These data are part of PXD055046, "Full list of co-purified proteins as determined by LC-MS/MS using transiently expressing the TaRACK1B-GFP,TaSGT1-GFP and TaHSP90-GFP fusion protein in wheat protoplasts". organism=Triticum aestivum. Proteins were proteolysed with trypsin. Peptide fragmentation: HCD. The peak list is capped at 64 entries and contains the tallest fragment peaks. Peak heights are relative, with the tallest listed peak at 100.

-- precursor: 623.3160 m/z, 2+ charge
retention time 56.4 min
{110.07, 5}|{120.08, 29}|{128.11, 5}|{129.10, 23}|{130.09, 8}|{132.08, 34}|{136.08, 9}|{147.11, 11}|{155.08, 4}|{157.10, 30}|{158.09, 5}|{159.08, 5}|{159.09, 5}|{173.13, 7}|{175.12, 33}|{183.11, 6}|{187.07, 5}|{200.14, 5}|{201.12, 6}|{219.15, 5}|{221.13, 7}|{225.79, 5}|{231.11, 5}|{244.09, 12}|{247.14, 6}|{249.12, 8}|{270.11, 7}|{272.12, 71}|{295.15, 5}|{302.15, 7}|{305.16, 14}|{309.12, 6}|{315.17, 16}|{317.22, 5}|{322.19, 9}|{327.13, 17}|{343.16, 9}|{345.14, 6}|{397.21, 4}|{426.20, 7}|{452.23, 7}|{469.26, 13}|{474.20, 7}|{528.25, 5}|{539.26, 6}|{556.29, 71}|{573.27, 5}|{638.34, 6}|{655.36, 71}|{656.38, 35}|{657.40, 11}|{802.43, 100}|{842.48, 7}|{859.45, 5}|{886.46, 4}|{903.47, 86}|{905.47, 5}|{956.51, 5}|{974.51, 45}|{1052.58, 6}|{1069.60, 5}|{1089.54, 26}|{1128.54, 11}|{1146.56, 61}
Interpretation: VGDATFVSFFR
Estimated confidence: very high
Next best: none in contention
Mods: none
Error: -1.2 ppm
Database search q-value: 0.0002
Observed mass: 1244.617 Da
Residues whose order the peaks leave open: none
Annotation: 120.08 [imm(F)], 129.10 [a2], 157.10 [b2], 158.09 [y1-NH3], 159.08 [int DA-CO], 175.12 [y1], 187.07 [int DA], 219.15 [int FV-CO], 221.13 [int TF-CO], 231.11 [int TF-H2O], 244.09 [int GDA], 247.14 [int FV], 249.12 [int TF], 272.12 [b3], 295.15 [int FF], 305.16 [y2-NH3], 315.17 [a4], 322.19 [y2], 343.16 [b4], 345.14 [int GDAT], 426.20 [b5-H2O], 469.26 [y3], 539.26 [y4-NH3], 556.29 [y4], 573.27 [b6-H2O], 655.36 [y5], 802.43 [y6], 903.47 [y7], 956.51 [y8-H2O], 974.51 [y8], 1089.54 [y9], 1128.54 [y10-H2O], 1146.56 [y10]